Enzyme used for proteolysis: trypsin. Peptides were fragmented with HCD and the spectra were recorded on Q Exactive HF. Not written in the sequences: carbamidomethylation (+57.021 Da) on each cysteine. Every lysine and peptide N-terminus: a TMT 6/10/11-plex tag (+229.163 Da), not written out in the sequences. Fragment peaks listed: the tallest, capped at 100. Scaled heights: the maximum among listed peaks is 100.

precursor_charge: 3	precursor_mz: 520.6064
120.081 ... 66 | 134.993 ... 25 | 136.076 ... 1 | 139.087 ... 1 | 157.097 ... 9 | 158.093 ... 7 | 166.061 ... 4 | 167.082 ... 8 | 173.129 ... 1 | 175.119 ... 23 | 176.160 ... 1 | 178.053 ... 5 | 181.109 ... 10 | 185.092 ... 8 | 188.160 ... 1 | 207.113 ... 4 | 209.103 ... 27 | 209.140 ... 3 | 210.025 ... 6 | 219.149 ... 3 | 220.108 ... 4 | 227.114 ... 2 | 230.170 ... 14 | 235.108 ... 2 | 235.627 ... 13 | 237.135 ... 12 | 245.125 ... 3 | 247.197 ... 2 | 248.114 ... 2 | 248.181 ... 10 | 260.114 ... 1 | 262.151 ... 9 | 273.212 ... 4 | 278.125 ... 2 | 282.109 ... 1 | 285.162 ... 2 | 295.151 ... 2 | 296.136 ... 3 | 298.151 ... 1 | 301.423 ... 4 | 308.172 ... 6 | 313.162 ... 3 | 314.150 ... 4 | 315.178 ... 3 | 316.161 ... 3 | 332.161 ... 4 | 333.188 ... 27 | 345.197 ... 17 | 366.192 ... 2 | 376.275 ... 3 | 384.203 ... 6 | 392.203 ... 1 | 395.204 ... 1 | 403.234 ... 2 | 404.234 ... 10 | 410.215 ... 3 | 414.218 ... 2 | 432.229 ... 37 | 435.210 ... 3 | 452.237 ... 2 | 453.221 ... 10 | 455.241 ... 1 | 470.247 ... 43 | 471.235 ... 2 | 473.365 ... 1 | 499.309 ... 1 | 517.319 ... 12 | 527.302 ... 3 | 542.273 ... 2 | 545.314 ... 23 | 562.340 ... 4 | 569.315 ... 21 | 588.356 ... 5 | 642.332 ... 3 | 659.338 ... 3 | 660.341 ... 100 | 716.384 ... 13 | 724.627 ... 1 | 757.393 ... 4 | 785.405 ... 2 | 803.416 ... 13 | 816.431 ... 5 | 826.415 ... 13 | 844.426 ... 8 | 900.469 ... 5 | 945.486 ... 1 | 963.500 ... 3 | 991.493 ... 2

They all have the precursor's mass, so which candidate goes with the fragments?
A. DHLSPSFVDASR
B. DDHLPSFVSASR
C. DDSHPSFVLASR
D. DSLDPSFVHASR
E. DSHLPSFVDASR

It is D, DSLDPSFVHASR.

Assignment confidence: almost certain, 99%
Fragment annotation:
ion	m/z
y1	175.119
y2	262.151
y3	333.188
y4	470.247
y4++	235.627
y5	569.315
y5++	285.162
y6	716.384
y7	803.416
y8	900.469
b1	345.197
b2	432.229
b3	545.314
b4	660.341
b5	757.393
b6	844.426
b7	991.493
y1-NH3	158.093
y2-NH3	245.125
y3-H2O	315.178
y3-NH3	316.161
y4-H2O	452.237
y4-NH3	453.221
y4-NH3++	227.114
y7-H2O	785.405
b2-H2O	414.218
b3-H2O	527.302
b4-H2O	642.332
b6-H2O	826.415
a2	404.234
a3	517.319
a6	816.431
a7	963.500
internal PS-CO	157.097
internal PS-H2O	167.082
internal HA-CO	181.109
internal PS	185.092
internal SF-CO	207.113
internal HA	209.103
internal VH-CO	209.140
internal SF	235.108
internal VH	237.135
internal HAS-H2O	278.125
internal HAS	296.136
internal VHA	308.172
internal PSF-H2O	314.150
internal PSF	332.161
internal FVH	384.203
internal VHAS	395.204
internal FVHA	455.241
internal SFVH	471.235
imm(F)	120.081
tag ion	230.170